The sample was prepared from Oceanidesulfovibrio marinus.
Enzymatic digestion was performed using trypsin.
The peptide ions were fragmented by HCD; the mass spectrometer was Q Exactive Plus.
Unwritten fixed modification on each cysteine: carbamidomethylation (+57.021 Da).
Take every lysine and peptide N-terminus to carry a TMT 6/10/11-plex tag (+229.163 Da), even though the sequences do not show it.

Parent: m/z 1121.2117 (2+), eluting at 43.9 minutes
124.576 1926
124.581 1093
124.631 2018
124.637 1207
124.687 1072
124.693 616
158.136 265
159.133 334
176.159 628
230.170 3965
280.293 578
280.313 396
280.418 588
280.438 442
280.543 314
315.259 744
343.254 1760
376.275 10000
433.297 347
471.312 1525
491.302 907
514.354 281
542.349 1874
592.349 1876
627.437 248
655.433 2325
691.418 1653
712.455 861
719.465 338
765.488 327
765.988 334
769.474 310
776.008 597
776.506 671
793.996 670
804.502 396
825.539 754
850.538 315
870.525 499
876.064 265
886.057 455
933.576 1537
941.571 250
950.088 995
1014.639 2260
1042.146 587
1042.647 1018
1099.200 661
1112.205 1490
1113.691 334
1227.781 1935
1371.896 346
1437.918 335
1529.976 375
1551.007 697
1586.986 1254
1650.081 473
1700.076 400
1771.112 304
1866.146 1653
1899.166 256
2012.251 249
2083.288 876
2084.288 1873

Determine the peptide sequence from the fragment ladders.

From precursor m/z 1121.2117 and charge 2+, the neutral mass comes to 2240.409 Da.

Reading the y ions from the C-terminus, with water plus a proton (19.018) as the start:
y1 376.275: +357.257 = K(+229.16)
y2 491.302: +115.027 = D
y3 592.349: +101.047 = T
y4 691.418: +99.069 = V
y5 804.502: +113.084 = L/I
y7 1014.639: +210.137 = a gap (could be L/I + P, in either order)
y8 1371.896: +357.257 = K(+229.16)
y10 1529.976: +158.080 = a gap (could be A + S, or G + T, in either order)
y11 1586.986: +57.010 = G
y12 1700.076: +113.090 = L/I
y13 1771.112: +71.036 = A
y14 1899.166: +128.054 = Q
Difference between MH+ and the last y ion: 342.25 = L/I with the terminal +229.16

The b ions, taken from the N-terminus, build up from a proton (1.007):
b1 343.254: +342.247 = L/I with the terminal +229.16
b2 471.312: +128.058 = Q
b3 542.349: +71.037 = A
b4 655.433: +113.084 = L/I
b5 712.455: +57.022 = G
b6 769.474: +57.019 = G
b7 870.525: +101.051 = T
b8 1227.781: +357.256 = K(+229.16)
b10 1437.918: +210.137 = a gap (could be L/I + P, in either order)
b11 1551.007: +113.089 = L/I
b12 1650.081: +99.074 = V
b14 1866.146: +216.065 = a gap (could be D + T, or E + S, in either order)
Last b ion to MH+ minus water: 357.26 = K(+229.16)

What the steps support is LQALGGTK<gap 210.137>LVTDK; they leave the rest open. Leu and Ile weigh the same, so both are written L.

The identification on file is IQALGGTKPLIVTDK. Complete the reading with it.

Gap 210.137 -> PL (210.137)
The whole peptide comes to 2240.408 Da, against 2240.409 measured.

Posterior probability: 0.99
Ions assigned:
230.17  cleaved tag
315.26  a1
343.25  b1
376.28  y1
471.31  b2
491.30  y2
514.35  a3
542.35  b3
592.35  y3
627.44  a4
655.43  b4
691.42  y4
712.46  b5
719.47  b10++
765.49  y10++
765.99  y10++ 13C
769.47  b6
776.01  b11++
776.51  b11++ 13C
794.00  y11++
804.50  y5
825.54  b12++
850.54  y12++
870.53  b7
876.06  b13++
886.06  y13++
933.58  b14++
941.57  y14-NH3++
950.09  y14++
1014.64  y7
1112.21  p-H2O++
1227.78  b8
1371.90  y8
1437.92  b10
1529.98  y10
1551.01  b11
1586.99  y11
1650.08  b12
1700.08  y12
1771.11  y13
1866.15  b14
1899.17  y14